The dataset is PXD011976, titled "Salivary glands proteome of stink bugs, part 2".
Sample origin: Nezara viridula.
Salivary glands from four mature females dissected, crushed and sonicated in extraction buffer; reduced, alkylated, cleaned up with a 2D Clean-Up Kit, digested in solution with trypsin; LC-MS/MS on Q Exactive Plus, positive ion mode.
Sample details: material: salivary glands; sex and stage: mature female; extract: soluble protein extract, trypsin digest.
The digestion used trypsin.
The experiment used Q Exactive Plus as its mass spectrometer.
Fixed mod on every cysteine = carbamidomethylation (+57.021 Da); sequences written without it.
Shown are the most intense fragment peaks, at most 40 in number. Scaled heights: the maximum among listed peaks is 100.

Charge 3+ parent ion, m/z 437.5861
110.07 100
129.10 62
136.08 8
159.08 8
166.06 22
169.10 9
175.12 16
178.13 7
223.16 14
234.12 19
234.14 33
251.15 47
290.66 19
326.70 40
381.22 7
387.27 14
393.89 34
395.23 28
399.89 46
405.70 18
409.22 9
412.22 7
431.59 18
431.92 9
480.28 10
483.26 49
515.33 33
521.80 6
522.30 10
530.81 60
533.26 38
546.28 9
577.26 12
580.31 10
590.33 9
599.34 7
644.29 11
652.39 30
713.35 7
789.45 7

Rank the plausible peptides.
LHTGIHHQVLR (confident, 99%)

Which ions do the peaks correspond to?
H immonium 110.07, TG internal 159.08, y1 175.12, a2 223.16, b2 251.15, y5++ 326.70, a4 381.22, y3 387.27, y6++ 395.23, y10+++ 399.89, b4 409.22, p-H2O+++ 431.59, p-NH3+++ 431.92, y8++ 480.28, y4 515.33, y9-H2O++ 521.80, b5 522.30, y9++ 530.81, y10-H2O++ 590.33, y10++ 599.34, y5 652.39, y6 789.45
Likely interfering peptide: DAKPAPPTPSDSK [z=3] - y2 234.14, b4 412.22, b5 483.26, y5 533.26, b6 580.31